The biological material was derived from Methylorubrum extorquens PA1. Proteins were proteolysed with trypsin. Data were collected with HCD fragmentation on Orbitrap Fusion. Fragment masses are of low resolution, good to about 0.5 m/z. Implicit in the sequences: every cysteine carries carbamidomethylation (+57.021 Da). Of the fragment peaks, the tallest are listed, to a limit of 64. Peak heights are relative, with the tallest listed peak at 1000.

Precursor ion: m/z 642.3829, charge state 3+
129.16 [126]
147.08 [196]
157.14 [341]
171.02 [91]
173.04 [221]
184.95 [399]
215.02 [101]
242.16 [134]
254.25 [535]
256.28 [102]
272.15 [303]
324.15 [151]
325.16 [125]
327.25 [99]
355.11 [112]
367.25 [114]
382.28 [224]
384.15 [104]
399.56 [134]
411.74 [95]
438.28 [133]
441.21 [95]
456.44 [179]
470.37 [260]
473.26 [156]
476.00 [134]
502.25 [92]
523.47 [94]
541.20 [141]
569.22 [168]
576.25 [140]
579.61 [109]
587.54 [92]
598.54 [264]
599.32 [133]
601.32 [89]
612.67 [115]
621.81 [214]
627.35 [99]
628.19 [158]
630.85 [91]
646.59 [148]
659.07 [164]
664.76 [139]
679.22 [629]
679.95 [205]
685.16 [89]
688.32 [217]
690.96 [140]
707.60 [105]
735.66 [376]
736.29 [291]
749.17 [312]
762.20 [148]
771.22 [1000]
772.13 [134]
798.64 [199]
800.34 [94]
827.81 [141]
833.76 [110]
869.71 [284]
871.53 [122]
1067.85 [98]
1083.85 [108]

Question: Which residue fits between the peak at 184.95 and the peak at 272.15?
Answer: Here the gap is 87.20, a match for serine (S) with its residue mass of 87.03.

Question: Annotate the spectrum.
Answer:
m/z 147.08: y1
m/z 470.37: y4
m/z 598.54: y5
m/z 798.64: y7
m/z 869.71: y8
m/z 1083.85: y10
m/z 621.81: y12(2+)
m/z 679.22: y13(2+)
m/z 735.66: y14(2+)
m/z 771.22: y15(2+)
m/z 827.81: y16(2+)
m/z 184.95: b2
m/z 272.15: b3
m/z 456.44: b5
m/z 569.22: b6
m/z 664.76: b14(2+)
m/z 833.76: b17(2+)
m/z 129.16: y1-H2O
m/z 254.25: b3-H2O
m/z 367.25: b4-H2O
m/z 438.28: b5-H2O
m/z 157.14: a2

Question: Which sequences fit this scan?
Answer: LASIALDGTDVASIKPLLK
Chance of being right: 99%
Other candidates: -